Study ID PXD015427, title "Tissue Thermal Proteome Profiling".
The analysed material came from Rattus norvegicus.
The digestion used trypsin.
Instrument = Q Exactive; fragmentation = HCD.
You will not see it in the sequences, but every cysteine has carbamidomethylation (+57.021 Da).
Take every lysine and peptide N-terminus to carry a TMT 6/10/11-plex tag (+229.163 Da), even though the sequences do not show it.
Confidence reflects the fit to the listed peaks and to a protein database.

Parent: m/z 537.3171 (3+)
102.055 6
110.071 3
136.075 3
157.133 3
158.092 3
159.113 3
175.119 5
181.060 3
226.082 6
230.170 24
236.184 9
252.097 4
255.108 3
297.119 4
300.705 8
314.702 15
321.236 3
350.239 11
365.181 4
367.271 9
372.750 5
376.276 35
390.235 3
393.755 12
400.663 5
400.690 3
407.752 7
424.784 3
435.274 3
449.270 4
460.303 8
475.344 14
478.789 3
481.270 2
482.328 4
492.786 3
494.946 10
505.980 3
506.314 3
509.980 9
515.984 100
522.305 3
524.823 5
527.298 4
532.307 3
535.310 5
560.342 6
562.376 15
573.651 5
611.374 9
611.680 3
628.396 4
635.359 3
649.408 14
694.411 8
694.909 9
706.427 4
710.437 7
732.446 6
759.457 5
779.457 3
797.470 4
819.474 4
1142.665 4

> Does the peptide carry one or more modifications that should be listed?
Yes, namely oxidation on M6.

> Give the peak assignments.
y1 +K 376.276, y2 +V 475.344, y3 +S 562.376, y4 +S 649.408, b3 +RIE 628.396, b3²⁺ 314.702, b5²⁺ +VS 407.752, b6²⁺ +M[Oxidation] 481.270, y5-CH4SO 732.446, y6-CH4SO 819.474, b2-NH3 482.328, b3-NH3 611.374, b4-NH3 710.437, b5-NH3 797.470, p-CH4SO³⁺ 515.984, immonium E 102.055, cleaved tag 230.170

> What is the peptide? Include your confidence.
RIEVSM[Oxidation]SSVK, 0.99

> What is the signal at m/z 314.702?
The signal at m/z 314.702 is annotated b3²⁺: the first 3 residues (RIE), charge 2+.